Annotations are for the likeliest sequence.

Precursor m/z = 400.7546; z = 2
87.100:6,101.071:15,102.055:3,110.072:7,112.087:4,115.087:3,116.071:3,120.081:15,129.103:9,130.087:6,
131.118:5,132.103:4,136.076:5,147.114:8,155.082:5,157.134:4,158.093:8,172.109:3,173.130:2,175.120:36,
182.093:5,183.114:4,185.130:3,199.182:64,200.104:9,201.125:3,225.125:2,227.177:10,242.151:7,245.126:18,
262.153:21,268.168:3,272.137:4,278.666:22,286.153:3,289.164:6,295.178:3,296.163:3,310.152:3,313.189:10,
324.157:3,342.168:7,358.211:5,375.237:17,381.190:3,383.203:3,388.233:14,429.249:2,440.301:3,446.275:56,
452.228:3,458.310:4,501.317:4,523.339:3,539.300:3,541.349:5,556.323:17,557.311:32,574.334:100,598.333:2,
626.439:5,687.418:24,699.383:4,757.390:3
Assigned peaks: 175.12 is y1 +R | 262.15 is y2 +S | 375.24 is y3 +I | 446.28 is y4 +A | 574.33 is y5 +Q | 687.42 is y6 +L | 227.18 is b2 +LL | 158.09 is y1-NH3 | 245.13 is y2-NH3 | 358.21 is y3-NH3 | 429.25 is y4-NH3 | 556.32 is y5-H2O | 557.31 is y5-NH3 | 278.67 is y5-H2O^2 | 199.18 is a2 | 157.13 is int. AI-CO | 172.11 is int. QA-CO | 173.13 is int. IS-CO | 183.11 is int. IS-H2O | 185.13 is int. AI | 200.10 is int. QA | 201.13 is int. IS | 242.15 is int. LQ | 313.19 is int. LQA | 101.07 is imm(Q) | 112.09 is imm(R-NH3)
Top hit: LLQAISR (99%)
Mods: none; Chemical formula: C35H65N11O10; Calculated mass: 799.4916 Da; Explained intensity: 73%; Protein: Solute carrier family 12 member 5 (SLC12A5, A0A6P9FLP3); Location: 509-515; Protein's organism: Zalophus californianus; Precursor neutral mass: 799.495 Da

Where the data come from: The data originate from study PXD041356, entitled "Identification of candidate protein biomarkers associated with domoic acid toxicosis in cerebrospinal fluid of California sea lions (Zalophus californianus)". Sample organism: Zalophus californianus. Experimental condition: material: cerebrospinal fluid; setting: stranded animals in rehabilitation, collected post-mortem. enzyme=trypsin. MS used: Orbitrap Fusion Lumos.